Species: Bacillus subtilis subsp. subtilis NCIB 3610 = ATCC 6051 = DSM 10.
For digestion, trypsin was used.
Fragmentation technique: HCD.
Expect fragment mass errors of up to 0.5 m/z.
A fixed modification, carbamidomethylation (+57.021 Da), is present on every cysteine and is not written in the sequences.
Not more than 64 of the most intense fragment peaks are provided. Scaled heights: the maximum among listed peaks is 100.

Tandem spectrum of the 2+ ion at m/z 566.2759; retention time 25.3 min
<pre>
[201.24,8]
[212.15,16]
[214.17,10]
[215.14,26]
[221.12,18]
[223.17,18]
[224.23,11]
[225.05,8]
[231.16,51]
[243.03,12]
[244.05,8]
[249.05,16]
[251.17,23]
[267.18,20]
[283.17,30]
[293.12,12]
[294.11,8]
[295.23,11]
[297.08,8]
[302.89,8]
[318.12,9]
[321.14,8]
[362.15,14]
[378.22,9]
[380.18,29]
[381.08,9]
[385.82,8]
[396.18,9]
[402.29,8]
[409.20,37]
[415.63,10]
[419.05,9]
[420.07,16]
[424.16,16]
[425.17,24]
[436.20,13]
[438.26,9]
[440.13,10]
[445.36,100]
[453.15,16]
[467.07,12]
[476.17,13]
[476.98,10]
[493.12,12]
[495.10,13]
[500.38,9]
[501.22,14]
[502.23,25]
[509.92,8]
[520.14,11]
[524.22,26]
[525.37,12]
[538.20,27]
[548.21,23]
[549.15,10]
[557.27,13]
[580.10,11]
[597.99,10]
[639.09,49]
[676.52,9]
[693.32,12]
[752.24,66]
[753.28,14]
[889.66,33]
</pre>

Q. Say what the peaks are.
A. y3 (409.20), y4 (524.22), y5 (639.09), y6 (752.24), y7 (889.66), y7^2 (445.36), y8^2 (509.92), b2 (243.03), b3 (380.18), b4 (493.12), y2-17 (321.14), b3-18 (362.15), a2 (215.14), parent-18^2 (557.27), b3 isotope (381.08), y4 isotope (525.37), y6 isotope (753.28)

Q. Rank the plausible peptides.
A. LEHLDDAYR 0.99

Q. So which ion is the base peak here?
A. The m/z 445.36 peak is y7^2, meaning the last 7 residues (HLDDAYR), charge 2+.

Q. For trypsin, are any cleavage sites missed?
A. None present.

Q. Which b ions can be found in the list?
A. b2, b3 and b4.

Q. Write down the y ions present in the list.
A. y3, y4, y5, y6, y7 and y8.